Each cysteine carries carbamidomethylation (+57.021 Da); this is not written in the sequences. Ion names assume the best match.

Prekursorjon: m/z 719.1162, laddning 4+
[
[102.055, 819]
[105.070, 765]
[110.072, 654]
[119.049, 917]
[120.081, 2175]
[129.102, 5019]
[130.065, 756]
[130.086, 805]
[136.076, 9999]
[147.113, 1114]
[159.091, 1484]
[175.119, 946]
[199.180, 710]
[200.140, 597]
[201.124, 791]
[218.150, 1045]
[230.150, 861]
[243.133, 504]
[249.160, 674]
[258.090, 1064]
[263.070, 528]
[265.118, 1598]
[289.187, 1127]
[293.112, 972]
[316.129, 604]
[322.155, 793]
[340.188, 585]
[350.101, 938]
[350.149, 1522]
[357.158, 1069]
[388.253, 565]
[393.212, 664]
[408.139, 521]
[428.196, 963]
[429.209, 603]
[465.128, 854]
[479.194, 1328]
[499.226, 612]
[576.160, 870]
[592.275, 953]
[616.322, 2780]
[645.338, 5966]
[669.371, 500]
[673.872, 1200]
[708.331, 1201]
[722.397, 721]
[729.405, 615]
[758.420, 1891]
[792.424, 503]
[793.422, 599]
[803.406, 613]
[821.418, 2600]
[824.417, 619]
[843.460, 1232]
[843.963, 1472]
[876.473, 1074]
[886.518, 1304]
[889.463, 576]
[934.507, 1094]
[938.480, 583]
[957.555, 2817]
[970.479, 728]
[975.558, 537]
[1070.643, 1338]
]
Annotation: 147.113 is y1, 218.150 is y2, 289.187 is y3, 388.253 is y4, 645.338 is y6, 758.420 is y7, 886.518 is y8, 957.555 is y9, 1070.643 is y10, 824.417 is y15++, 970.479 is y17++, 230.150 is b2, 393.212 is b3, 708.331 is b5, 821.418 is b6, 934.507 is b7, 129.102 is y1-H2O, 130.086 is y1-NH3, 200.140 is y2-H2O, 201.124 is y2-NH3, 792.424 is y15-CH4SO++, 938.480 is y17-CH4SO++, 803.406 is b6-H2O, 793.422 is a6, 243.133 is int EL, 258.090 is int PC, 263.070 is int M[Oxidation]D, 265.118 is int YE-CO, 293.112 is int YE, 316.129 is int WE, 322.155 is int YW-CO, 350.101 is int DSM[Oxidation], 350.149 is int YW, 357.158 is int PCV, 408.139 is int YED, 428.196 is int PCVA, 429.209 is int WEL, 465.128 is int DSM[Oxidation]D, 479.194 is int YWE, 592.275 is int YWEL, 102.055 is imm E, 136.076 is imm Y, 159.091 is imm W
Likeliest peptide: TKYWELIYEDSM[Oxidation]DLIAKLPCVAAK (prob. 99%)
PTMs: oxidation on M12 | Formula: C131H205N29O39S2 | Theoretical neutral mass: 2872.4391 Da | Precursor error: -1.2 ppm | Explained intensity: 75% | Protein match: Citrate synthase, mitochondrial (CS, O75390) | Protein positions: 192-215 | Precursor neutral mass: 2872.436 Da

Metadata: The sample was sourced from Homo sapiens. Sample details: material: fibroblast cells; treatment: interleukin 1-beta; extract: nuclear protein fraction; method: data-dependent LC-MS/MS, Q Exactive, label-free. The proteins had been digested by trypsin. Frag. method: HCD.